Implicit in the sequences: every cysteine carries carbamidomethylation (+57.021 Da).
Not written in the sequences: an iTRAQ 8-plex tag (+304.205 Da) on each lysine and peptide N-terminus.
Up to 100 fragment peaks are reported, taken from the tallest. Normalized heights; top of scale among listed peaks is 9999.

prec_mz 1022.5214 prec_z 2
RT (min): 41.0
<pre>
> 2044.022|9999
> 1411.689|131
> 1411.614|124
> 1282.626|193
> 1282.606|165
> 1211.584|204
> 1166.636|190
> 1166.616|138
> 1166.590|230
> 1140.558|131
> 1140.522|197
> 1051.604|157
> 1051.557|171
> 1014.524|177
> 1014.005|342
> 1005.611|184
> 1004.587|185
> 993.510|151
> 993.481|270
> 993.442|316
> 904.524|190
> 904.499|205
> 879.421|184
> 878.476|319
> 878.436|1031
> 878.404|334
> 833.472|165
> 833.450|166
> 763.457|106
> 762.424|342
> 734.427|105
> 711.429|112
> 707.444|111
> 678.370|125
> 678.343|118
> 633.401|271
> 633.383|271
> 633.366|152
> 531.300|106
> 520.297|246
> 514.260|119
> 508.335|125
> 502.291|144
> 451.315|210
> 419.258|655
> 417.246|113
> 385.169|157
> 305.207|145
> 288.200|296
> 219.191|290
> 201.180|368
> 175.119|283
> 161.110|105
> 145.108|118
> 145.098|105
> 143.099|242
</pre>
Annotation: 175.119 -> y1, 288.200 -> y2, 417.246 -> y3, 419.258 -> b1, 502.291 -> b2-H2O, 514.260 -> y4-NH3, 520.297 -> b2, 633.383 -> b3, 678.370 -> y5, 762.424 -> b4, 833.472 -> b5, 878.436 -> y7, 904.499 -> b6, 993.481 -> y8, 1014.005 -> precursor-NH3^2+, 1051.557 -> b7, 1140.522 -> y9, 1166.590 -> b8, 1211.584 -> y10, 1282.606 -> y11, 2044.022 -> precursor
First choice: NTLEAAFN(+0.98)AEFNEIR, probability 99%
PTMs: deamidation on N8; Elemental formula: C83[13C]7H138N23[15N]O30; Theoretical neutral mass: 2043.0216 Da; Error: +3.3 ppm; Intensity explained: 71%; Measured neutral mass: 2043.028 Da

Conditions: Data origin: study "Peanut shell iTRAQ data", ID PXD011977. Species: Arachis hypogaea. Sample conditions: run type: fraction series; material: shell; extract: high-pH reversed-phase peptide fraction; itraq channels: mixed treatment conditions. The digestion used trypsin. For these measurements the instrument was TripleTOF 5600.